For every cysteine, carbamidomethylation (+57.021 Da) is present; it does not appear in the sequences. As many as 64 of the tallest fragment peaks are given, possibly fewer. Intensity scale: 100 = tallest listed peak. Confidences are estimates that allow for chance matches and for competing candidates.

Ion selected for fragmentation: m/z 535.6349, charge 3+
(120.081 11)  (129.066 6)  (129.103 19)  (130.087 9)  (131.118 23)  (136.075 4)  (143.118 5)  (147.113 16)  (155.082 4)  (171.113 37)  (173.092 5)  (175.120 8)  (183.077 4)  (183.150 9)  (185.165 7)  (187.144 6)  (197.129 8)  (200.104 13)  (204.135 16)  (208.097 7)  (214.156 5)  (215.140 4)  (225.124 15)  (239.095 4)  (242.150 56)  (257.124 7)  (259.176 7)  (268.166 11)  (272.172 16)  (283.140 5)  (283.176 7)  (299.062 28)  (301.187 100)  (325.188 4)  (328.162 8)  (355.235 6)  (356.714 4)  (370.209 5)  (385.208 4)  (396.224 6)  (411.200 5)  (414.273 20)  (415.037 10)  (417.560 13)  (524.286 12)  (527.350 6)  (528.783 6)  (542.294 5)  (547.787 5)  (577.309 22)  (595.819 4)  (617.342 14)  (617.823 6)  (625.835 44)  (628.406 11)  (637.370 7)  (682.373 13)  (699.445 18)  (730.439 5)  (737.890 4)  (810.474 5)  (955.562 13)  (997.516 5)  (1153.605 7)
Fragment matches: {"175.120": "y1", "214.156": "a2", "225.124": "b2-NH3", "242.150": "b2", "272.172": "y2", "355.235": "b3", "356.714": "y6++", "417.560": "y11+++", "527.350": "y4", "528.783": "y9++", "577.309": "y10++", "625.835": "y11++", "682.373": "y12++", "737.890": "y13-NH3++", "1153.605": "y10"}
Assignment: IQLPPNTEGQVRPR, confident, 99%
Mods: none; Molecular formula: C69H117N23O21; Calculated mass: 1603.8794 Da; Mass error: +2.1 ppm; Bonds covered: 8 of 13; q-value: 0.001; Measured neutral mass: 1603.883 Da
Looks chimeric with: IGAQATILPGK (2+, m/z 534.83): y1 147.113, b2 171.113, y2 204.135, y3 301.187, b4 370.209, y4 414.273, b6 542.294, y6 628.406, y7 699.445, y10 955.562

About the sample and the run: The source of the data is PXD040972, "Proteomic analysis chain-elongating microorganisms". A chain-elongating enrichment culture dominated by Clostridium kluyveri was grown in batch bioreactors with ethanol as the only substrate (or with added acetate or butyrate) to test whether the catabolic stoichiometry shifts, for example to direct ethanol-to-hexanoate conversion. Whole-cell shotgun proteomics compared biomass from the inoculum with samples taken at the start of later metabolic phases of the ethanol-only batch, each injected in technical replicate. The sample: organism: Clostridium kluyveri-dominated enrichment culture; material: cell pellet; medium: mineral medium. Digestion protease: trypsin. Data were collected with HCD fragmentation on Q Exactive.